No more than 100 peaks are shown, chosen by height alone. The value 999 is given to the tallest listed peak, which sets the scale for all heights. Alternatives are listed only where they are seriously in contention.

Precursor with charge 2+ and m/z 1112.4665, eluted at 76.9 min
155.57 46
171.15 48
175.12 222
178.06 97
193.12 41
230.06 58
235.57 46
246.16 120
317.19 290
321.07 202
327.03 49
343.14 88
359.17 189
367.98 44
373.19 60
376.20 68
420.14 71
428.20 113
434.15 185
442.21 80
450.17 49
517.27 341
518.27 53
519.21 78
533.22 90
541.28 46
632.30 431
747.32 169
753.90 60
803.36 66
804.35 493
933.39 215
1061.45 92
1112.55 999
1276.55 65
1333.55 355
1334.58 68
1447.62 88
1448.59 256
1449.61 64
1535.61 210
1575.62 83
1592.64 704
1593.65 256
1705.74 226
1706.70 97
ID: VVC(cam)C(cam)LGSDGSQQEGN(deam)DAEAAR (prob. 98%)
Calculated mass: 2222.9168 Da; Precursor error: +0.7 ppm; Neutral mass: 2222.918 Da; Order taken from the database: V1-C3, S10-Q11, A17-E18
Annotation:
175.12,y1
246.16,y2
317.19,y3
517.27,y5
747.32,y7
804.35,y8
933.39,y9
1061.45,y10
1276.55,y12
1333.55,y13
1448.59,y14
1535.61,y15
1705.74,y17
359.17,b3
519.21,b4
632.30,b5
1592.64,b15
1575.62,b15-NH3
171.15,a2
321.07,int C(cam)C(cam)
420.14,int VC(cam)C(cam)
434.15,int C(cam)C(cam)L
518.27,y5 isotope
1593.65,b15 isotope

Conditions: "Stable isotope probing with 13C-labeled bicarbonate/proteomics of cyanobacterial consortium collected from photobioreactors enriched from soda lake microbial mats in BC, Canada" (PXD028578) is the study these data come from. Proteins were cut into peptides with trypsin. Instrument = Q Exactive; fragmentation = HCD.